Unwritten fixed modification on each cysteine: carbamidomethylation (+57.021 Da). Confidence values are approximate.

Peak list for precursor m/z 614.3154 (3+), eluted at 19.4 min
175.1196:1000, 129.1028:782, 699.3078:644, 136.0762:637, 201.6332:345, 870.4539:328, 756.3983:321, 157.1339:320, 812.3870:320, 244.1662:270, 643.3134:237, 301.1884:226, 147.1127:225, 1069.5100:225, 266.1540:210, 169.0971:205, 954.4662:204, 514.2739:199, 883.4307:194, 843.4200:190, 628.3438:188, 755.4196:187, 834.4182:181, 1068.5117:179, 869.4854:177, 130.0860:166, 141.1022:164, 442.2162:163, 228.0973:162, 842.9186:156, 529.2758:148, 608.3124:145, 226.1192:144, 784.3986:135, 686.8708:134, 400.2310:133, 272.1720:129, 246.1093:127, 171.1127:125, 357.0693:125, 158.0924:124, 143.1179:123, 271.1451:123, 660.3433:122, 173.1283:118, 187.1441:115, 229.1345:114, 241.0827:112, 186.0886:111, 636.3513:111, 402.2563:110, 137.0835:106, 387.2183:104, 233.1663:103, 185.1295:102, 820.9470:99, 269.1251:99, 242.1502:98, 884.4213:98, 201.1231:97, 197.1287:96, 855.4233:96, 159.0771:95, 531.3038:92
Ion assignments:
* 175.1196 = y1 +R
* 402.2563 = y3 +AR
* 201.6332 = y3 2+
* 531.3038 = y4 +E
* 266.1540 = y4 2+
* 660.3433 = y5 +E
* 387.2183 = y6 2+ +L
* 699.3078 = b5
* 812.3870 = b6 +L
* 883.4307 = b7 +A
* 442.2162 = b7 2+
* 954.4662 = b8 +A
* 1068.5117 = b9 +N
* 158.0924 = y1-NH3
* 514.2739 = y4-NH3
* 643.3134 = y5-NH3
* 755.4196 = y6-H2O
* 756.3983 = y6-NH3
* 870.4539 = y7-NH3
* 784.3986 = a6
* 608.3124 = prec-H2O 3+
* 157.1339 = internal LA-CO
* 185.1295 = internal LA
* 186.0886 = internal AN
* 242.1502 = internal QL
* 1069.5100 = b9 iso1
ID: (fo)-QEREQLAANLEEARR
Estimated probability: 50%
Next best: nothing close
Measured neutral mass: 1839.924 Da

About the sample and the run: Sample source (organism): Nitrospira moscoviensis. Recorded for this sample: strain: M-1; genome: NZ_CP011801.1; material: cells; medium: NOB mineral salts medium with nitrite; setting: membrane bioreactor, steady state; extract: membrane protein fraction (DDM solubilised). The digesting enzyme was trypsin. Tandem mass spectra were obtained on Q Exactive.